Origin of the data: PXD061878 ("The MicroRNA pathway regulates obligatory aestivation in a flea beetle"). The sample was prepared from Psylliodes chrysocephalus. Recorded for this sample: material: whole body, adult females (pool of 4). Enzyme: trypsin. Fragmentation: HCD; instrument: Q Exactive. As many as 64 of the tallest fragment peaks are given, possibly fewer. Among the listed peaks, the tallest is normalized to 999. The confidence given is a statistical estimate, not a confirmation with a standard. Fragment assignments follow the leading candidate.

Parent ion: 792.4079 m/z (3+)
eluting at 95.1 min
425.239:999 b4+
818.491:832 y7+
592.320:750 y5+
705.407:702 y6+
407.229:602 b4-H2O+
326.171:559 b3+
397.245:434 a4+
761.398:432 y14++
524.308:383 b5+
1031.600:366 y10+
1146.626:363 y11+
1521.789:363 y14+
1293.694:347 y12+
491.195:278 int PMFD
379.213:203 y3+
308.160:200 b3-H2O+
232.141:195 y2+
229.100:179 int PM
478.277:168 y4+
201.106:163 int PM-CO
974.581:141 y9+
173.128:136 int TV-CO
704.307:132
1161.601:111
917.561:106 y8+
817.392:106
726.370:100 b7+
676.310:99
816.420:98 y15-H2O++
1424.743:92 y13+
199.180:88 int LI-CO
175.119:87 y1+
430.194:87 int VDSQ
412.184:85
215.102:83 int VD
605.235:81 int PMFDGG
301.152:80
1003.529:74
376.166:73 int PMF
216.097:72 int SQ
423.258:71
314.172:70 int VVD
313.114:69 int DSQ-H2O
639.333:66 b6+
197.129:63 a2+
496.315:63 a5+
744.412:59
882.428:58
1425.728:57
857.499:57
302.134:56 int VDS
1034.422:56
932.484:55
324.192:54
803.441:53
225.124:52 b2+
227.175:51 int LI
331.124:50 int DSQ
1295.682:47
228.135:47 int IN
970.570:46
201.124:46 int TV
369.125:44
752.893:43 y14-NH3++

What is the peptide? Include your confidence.
1. [Gln->pyro-Glu]-QITVVDSQPMFDGGVLINVFGR (almost certain)